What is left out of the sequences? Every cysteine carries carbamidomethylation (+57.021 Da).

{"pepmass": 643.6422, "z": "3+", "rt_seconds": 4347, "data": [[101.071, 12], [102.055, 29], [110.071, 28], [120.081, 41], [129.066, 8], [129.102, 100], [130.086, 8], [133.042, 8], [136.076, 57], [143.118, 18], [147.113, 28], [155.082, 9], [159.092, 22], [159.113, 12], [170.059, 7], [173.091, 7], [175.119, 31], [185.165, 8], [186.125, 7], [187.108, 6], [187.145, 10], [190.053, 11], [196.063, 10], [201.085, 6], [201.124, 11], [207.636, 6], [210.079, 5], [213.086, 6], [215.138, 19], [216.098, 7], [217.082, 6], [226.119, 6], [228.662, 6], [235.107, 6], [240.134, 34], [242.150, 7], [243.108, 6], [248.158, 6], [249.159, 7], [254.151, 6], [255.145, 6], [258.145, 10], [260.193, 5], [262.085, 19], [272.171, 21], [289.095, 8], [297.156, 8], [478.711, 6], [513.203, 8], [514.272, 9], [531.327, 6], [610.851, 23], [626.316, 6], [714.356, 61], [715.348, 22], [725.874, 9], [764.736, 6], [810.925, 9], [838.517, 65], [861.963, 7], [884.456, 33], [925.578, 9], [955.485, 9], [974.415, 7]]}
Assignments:
  175.119 y1 +R
  272.171 y2 +P
  514.272 y4 +NQ
  714.356 y6 +AE
  884.456 y8 +GI
  955.485 y9 +A
  974.415 b8
  255.145 y2-NH3
  102.055 a1
  215.138 a2
  242.150 internal AGI
  101.071 imm Q
  133.042 imm C(cam)
Peptide call: EICQLSNEAGIAENQPR (confidence 0.90)
Matched intensity: 25%; Species: Mus musculus; Stretches of unproven order: E1-E8, G10-I11, A12-E13, N14-Q15

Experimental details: Species: Mus musculus. The digesting enzyme was trypsin. Instrument and fragmentation method: Orbitrap Fusion Lumos, HCD.